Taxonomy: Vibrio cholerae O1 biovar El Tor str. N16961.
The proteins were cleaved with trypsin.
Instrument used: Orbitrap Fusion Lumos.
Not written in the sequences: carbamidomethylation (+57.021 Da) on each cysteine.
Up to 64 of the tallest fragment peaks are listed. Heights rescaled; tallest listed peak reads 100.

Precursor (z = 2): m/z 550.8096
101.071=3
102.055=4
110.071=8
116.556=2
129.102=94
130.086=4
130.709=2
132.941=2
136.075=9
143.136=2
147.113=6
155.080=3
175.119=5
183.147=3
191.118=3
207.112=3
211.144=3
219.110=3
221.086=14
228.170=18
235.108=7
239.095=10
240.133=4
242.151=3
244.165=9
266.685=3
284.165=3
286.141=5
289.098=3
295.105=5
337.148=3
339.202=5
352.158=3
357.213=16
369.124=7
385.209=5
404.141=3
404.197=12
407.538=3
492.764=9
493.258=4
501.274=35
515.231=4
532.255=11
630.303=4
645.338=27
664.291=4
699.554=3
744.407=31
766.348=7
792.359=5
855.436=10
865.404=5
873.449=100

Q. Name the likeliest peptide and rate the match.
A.
1. VKEVLQCPK 99%

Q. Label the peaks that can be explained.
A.
873.449	y7
129.102	y1-H2O
501.274	y8++
744.407	y6
645.338	y5
228.170	b2
357.213	b3
404.197	y3
532.255	y4
855.436	y7-H2O
244.165	y2
492.764	y8-NH3++
147.113	y1
339.202	b3-H2O
515.231	y4-NH3
130.086	y1-NH3
102.055	immonium E
242.151	internal LQ
211.144	b2-NH3
101.071	immonium Q
289.098	internal QC

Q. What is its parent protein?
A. Chemotaxis protein CheV (VC_2202, Q9KQ05), residues 40 to 48.

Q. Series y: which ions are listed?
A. y1, y2, y3, y4, y5, y6, y7 and y8.

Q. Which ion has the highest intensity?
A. Assignment for m/z 873.449: y7, i.e. the last 7 residues (EVLQCPK), charge 1+.

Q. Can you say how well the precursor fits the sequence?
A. With a calculated m/z of 550.8103, the error comes to -1.2 ppm.